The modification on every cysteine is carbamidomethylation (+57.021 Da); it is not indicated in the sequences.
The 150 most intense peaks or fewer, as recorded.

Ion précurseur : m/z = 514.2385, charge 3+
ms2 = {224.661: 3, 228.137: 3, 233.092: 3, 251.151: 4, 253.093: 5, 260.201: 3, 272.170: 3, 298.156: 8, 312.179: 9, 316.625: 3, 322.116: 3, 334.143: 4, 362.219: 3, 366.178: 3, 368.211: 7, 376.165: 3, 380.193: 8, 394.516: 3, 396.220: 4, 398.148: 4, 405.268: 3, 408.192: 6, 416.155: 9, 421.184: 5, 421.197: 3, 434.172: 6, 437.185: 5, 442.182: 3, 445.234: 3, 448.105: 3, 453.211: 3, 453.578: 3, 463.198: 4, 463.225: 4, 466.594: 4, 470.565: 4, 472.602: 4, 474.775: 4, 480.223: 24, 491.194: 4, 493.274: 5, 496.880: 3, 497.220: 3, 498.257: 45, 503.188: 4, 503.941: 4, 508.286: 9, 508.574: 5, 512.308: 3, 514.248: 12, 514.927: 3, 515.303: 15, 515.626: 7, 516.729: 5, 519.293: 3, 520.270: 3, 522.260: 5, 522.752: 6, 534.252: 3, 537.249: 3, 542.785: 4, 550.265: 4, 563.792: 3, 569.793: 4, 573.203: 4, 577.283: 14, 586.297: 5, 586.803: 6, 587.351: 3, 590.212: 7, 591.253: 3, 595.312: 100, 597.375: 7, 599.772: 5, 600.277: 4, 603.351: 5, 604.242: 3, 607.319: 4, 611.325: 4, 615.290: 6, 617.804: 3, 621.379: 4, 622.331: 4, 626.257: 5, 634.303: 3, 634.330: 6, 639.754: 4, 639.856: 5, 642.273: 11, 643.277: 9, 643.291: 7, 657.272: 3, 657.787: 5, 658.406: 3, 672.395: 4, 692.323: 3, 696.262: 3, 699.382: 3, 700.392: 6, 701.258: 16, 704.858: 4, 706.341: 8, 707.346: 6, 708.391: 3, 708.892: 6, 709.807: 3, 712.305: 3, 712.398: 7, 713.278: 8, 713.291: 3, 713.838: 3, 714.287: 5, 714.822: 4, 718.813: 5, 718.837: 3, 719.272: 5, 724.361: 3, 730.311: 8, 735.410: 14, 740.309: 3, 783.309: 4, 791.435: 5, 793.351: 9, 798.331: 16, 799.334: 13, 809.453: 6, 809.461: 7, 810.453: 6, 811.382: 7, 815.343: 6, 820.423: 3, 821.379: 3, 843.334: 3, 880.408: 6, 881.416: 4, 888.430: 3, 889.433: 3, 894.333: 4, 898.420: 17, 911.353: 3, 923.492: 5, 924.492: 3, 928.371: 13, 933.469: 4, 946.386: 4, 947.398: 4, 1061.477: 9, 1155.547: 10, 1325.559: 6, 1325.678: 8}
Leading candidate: NLDHYSSEPWHR
Confidence: 0.99
Calculated mass: 1539.6855 Da
Precursor error: +5.3 ppm
Explained intensity: 37%
Annotated peaks:
| m/z | ion |
|---|---|
| 228.137 | b2 |
| 298.156 | y4(2+) |
| 312.179 | y2 |
| 366.178 | internal LDH |
| 416.155 | internal DHY |
| 421.197 | internal PWH |
| 463.198 | b4-17 |
| 480.223 | b4 |
| 498.257 | y3 |
| 503.188 | internal DHYS |
| 591.253 | y9-17(2+) |
| 595.312 | y4 |
| 599.772 | y9(2+) |
| 600.277 | y9(2+)+i |
| 615.290 | a5 |
| 626.257 | b5-17 |
| 643.291 | b5 |
| 706.341 | y5-18 |
| 707.346 | y5-18+i |
| 712.305 | b6-18 |
| 713.278 | b6-17 |
| 713.838 | y11(2+) |
| 714.287 | b6-17+i |
| 724.361 | y5 |
| 730.311 | b6 |
| 811.382 | y6 |
| 880.408 | y7-18 |
| 881.416 | y7-18+i |
| 898.420 | y7 |
| 928.371 | b8-18 |
| 946.386 | b8 |
| 947.398 | b8+i |
| 1061.477 | y8 |

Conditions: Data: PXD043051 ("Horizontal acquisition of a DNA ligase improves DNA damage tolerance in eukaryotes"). Organism of origin: Adineta vaga. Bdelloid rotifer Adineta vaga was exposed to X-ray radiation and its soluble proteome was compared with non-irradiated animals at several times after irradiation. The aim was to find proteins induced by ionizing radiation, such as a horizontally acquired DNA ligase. Sample details: material: whole animal soluble protein extract. Peptides were generated by digestion with trypsin. Data were collected on timsTOF Pro.